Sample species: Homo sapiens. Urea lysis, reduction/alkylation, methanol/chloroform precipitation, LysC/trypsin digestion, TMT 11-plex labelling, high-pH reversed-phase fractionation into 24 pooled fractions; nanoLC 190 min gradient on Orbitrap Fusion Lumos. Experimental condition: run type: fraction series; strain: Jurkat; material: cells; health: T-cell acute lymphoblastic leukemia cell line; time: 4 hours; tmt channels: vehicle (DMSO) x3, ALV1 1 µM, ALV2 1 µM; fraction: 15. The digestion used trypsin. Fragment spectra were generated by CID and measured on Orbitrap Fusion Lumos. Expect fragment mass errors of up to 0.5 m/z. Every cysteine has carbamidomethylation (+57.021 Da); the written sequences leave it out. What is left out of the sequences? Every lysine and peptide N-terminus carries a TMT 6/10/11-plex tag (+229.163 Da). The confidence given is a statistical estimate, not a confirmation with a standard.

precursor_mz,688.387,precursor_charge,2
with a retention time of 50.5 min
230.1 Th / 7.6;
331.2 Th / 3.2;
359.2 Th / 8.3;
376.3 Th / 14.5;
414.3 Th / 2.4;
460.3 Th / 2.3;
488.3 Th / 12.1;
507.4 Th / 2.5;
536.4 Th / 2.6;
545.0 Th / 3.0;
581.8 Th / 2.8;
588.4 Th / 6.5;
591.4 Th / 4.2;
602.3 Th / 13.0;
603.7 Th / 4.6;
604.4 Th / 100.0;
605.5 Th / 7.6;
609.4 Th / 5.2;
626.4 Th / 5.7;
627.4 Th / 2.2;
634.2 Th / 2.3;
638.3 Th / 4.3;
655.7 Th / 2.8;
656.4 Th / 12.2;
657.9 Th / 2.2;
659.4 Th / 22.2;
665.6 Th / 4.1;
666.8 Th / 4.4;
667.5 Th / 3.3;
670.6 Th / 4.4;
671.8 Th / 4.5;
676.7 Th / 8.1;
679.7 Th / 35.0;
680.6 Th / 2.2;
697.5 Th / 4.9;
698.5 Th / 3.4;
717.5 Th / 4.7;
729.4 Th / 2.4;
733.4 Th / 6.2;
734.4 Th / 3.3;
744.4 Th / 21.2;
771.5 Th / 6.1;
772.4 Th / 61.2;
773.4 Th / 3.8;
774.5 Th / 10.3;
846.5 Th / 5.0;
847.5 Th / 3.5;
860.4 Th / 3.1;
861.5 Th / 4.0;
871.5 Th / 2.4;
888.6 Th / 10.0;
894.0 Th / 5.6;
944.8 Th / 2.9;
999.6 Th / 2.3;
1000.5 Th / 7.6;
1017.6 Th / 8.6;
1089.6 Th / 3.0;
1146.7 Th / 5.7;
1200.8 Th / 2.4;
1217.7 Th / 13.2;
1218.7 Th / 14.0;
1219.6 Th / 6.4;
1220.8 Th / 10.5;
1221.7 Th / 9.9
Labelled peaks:
- 376.3: y1
- 507.4: y2
- 604.4: y3
- 717.5: y4
- 774.5: y5
- 888.6: y6
- 1017.6: y7
- 488.3: b2
- 602.3: b3
- 659.4: b4
- 772.4: b5
- 871.5: y6-NH3
- 999.6: y7-H2O
- 331.2: a1
- 460.3: a2
- 744.4: a5
- 679.7: p-H2O++
- 605.5: y3 13C
- 773.4: b5 13C
Putative IDs: {"EENGIPMK": "99%"}
Formula: C54[13C]8H104N12[15N]2O18S; Monoisotopic mass: 1374.7583 Da; Intensity explained: 59%; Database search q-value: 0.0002; Protein's organism: Homo sapiens; Neutral mass: 1374.759 Da; Order taken from the database: none